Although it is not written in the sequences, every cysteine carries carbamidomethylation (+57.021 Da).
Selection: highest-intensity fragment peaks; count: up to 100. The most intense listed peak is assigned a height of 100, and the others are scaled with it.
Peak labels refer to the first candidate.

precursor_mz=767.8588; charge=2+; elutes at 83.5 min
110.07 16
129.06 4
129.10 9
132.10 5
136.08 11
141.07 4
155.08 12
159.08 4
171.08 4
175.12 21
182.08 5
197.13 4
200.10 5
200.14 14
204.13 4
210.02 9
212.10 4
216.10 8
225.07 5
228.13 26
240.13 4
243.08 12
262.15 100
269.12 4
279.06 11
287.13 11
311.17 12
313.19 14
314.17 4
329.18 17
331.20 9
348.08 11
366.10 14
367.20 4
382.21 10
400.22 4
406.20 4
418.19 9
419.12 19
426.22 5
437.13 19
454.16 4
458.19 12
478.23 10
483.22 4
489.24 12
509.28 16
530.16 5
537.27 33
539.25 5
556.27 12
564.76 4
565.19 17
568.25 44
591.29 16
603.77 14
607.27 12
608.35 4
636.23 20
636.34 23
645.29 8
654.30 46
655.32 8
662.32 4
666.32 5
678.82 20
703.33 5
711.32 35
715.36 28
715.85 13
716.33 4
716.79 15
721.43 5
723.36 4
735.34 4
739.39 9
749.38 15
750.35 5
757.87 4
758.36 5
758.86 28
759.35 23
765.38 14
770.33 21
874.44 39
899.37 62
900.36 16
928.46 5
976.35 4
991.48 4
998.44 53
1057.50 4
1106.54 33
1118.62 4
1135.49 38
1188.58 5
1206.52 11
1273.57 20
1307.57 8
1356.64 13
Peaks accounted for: y2 (262.15); y7 (899.37); y8 (998.44); y11++ (654.30); y9++ (568.25); y9 (1135.49); y12++ (711.32); b5 (537.27); prec-H2O++ (758.86); b2 (228.13); b6 (636.34); prec-NH3++ (759.35); y1 (175.12); y6 (770.33); b11 (1273.57); b3 (329.18); a5 (509.28); immonium H (110.07); a2 (200.14); b7 (765.38); y10++ (603.77); b3-H2O (311.17); y5 (607.27); int(NTA) (287.13); y10 (1206.52); immonium Y (136.08); y4 (478.23); b4-H2O (382.21); y11 (1307.57); int(NT) (216.10); y11-H2O++ (645.29); b8 (928.46); b4 (400.22); int(NTA-H2O) (269.12); b9 (1057.50)
Shortlist:
- INTAHVEYETDSR | confident, 99%
Formula: C64H99N19O25 | Mass error: -1.9 ppm | Bond coverage: 11 of 12 | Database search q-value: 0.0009 | Neutral mass: 1533.703 Da

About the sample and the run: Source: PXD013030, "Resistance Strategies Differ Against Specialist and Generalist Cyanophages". The peptides come from proteins digested with trypsin. The fragmentation method was HCD, and the measurements were made on Q Exactive.